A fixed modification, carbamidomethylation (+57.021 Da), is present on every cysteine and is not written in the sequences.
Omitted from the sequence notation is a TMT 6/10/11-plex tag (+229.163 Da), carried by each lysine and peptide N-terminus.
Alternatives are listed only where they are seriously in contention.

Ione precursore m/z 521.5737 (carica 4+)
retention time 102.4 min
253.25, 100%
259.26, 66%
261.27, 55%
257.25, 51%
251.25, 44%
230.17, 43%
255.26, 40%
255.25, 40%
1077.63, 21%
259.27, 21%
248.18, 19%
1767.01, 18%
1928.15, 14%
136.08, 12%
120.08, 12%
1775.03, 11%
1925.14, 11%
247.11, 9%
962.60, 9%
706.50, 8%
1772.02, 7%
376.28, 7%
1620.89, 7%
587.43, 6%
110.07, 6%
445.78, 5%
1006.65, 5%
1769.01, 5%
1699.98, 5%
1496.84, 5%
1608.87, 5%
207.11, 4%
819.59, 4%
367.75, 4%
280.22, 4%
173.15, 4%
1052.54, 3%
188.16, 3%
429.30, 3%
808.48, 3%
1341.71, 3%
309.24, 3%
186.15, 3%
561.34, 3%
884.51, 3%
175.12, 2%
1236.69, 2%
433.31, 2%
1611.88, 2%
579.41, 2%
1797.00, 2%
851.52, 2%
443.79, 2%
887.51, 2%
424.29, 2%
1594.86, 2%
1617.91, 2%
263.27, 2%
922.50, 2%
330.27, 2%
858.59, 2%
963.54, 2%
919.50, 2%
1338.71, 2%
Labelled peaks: 376.28 -> y1; 1006.65 -> y4; 561.34 -> y5(2+); 1236.69 -> y6; 1496.84 -> y8; 587.43 -> b1; 367.75 -> b2(2+); 424.29 -> b3(2+); 962.60 -> b4; 1077.63 -> b5; 706.50 -> a2; 819.59 -> a3; 120.08 -> imm. F; 230.17 -> intact tag
Top hit: KFIDDLCKK
Confidence: 0.90
Alternative assignments: none in contention
Formula: C84[13C]16H167N17[15N]4O23S | Mass error: -1.2 ppm | Matched intensity: 18% | Protein: Lysyl-tRNA synthetase, class II (MGAL_10B014535, A0A8B6DHK3) | Protein's organism: Mytilus galloprovincialis | Residues the ladder does not order: L6-K8

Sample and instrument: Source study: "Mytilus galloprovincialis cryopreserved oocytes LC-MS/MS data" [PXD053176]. The sample originates from Mytilus galloprovincialis. Recorded for this sample: material: oocytes; multiplexed conditions: seawater control, DMSO 1.5 M, ethylene glycol 1.5 M, each cryoprotectant with flash freezing or monitored slow freezing; fraction: 7. The digestion used trypsin. What were the spectra measured on? LTQ Orbitrap Elite.